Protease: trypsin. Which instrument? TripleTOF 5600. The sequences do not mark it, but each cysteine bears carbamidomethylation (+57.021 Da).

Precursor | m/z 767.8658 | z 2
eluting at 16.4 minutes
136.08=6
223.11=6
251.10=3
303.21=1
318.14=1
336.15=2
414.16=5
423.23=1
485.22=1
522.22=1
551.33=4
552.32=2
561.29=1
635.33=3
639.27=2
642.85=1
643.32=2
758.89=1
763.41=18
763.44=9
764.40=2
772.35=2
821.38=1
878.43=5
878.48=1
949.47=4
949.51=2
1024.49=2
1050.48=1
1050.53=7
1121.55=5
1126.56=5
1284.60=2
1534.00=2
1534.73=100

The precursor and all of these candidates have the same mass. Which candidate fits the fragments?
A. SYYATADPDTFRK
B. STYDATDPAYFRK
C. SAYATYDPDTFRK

(A)

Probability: 0.99
Fragment annotation: [(136.08, "immonium Y"), (223.11, "a2"), (251.10, "b2"), (303.21, "y2"), (318.14, "internal YAT-H2O"), (336.15, "internal YAT"), (414.16, "b3"), (551.33, "y4"), (561.29, "y10^2"), (639.27, "b6-H2O"), (763.41, "y6"), (878.43, "y7"), (949.47, "y8"), (1050.53, "y9"), (1121.55, "y10"), (1284.60, "y11")]